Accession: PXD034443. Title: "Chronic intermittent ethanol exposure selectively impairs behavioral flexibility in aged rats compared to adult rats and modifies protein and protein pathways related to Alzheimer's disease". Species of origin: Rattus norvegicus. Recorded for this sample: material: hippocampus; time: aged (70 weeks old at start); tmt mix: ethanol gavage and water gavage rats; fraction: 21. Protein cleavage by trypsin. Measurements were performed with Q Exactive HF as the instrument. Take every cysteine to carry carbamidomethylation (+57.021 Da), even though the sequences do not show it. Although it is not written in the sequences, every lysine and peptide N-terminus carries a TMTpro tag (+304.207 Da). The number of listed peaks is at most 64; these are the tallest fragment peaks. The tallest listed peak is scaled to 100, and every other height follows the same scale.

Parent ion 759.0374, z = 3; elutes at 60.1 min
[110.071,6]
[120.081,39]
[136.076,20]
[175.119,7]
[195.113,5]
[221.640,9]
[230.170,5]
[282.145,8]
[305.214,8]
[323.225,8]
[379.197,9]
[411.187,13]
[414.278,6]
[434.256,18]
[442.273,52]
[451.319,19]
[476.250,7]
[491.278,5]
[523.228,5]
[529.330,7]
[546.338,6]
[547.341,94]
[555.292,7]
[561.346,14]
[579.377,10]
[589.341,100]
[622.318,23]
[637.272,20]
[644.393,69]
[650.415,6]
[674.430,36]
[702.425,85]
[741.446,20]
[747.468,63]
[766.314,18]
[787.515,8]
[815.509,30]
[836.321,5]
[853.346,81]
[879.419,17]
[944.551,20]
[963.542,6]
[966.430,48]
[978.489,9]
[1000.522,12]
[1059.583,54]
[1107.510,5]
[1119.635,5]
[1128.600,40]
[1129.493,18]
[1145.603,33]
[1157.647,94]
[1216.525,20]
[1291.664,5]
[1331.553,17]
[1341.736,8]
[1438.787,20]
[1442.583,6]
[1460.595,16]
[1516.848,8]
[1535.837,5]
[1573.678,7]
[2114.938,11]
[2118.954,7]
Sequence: HFIIEDSYLSENTCSR [near certain]
Calculated mass: 2274.0911 Da
Precursor mass error: -0.3 ppm
Share of listed intensity explained: 56%
Bond coverage: 13 of 15
From protein: Rab proteins geranylgeranyltransferase component A 1 (Chm, P37727)
Species: Rattus norvegicus
Observed mass: 2274.090 Da
Fragment assignments: 110.071 is immonium H, 120.081 is immonium F, 136.076 is immonium Y, 175.119 is y1, 221.640 is b1²⁺, 305.214 is whole tag, 414.278 is a1, 442.273 is b1, 523.228 is y4, 561.346 is a2, 589.341 is b2, 637.272 is y5, 674.430 is a3, 702.425 is b3, 766.314 is y6, 787.515 is a4, 815.509 is b4, 836.321 is y7-NH3, 853.346 is y7, 944.551 is b5, 966.430 is y8, 1059.583 is b6, 1128.600 is b7-H2O, 1129.493 is y9, 1216.525 is y10, 1291.664 is b8-H2O, 1331.553 is y11, 1442.583 is y12-H2O, 1460.595 is y12, 1573.678 is y13